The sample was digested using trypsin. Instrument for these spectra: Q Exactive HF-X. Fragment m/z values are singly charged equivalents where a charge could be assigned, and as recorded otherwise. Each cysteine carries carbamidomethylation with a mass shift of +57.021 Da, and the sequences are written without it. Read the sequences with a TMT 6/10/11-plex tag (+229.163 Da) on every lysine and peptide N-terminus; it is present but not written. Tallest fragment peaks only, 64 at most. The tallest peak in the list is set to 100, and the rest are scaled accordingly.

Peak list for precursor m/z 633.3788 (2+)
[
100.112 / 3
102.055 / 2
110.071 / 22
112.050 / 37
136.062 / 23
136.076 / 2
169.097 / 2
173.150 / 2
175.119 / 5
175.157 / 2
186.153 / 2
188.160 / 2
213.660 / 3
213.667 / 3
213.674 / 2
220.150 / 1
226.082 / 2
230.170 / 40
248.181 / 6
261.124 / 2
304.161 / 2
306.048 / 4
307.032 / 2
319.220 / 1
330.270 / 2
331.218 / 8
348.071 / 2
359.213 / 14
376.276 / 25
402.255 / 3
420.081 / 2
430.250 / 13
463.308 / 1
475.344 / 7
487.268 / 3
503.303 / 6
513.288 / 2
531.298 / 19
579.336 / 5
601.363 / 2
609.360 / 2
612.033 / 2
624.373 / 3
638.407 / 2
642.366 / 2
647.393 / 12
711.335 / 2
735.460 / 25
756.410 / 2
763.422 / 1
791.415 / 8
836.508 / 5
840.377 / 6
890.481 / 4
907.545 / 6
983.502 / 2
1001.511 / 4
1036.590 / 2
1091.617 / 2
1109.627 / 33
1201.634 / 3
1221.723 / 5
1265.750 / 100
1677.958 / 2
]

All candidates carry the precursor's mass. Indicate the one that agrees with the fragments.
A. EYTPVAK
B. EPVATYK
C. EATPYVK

C.

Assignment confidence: 0.99
Interpreted peaks: 102.06 (imm(E)); 136.08 (imm(Y)); 230.17 (cleaved tag); 331.22 (a1); 359.21 (b1); 376.28 (y1); 402.26 (a2); 430.25 (b2); 475.34 (y2); 503.30 (a3); 513.29 (b3-18); 531.30 (b3); 624.37 (precursor-18^2); 638.41 (y3); 735.46 (y4); 763.42 (a5); 791.42 (b5); 836.51 (y5); 890.48 (b6); 907.55 (y6); 1265.75 (precursor)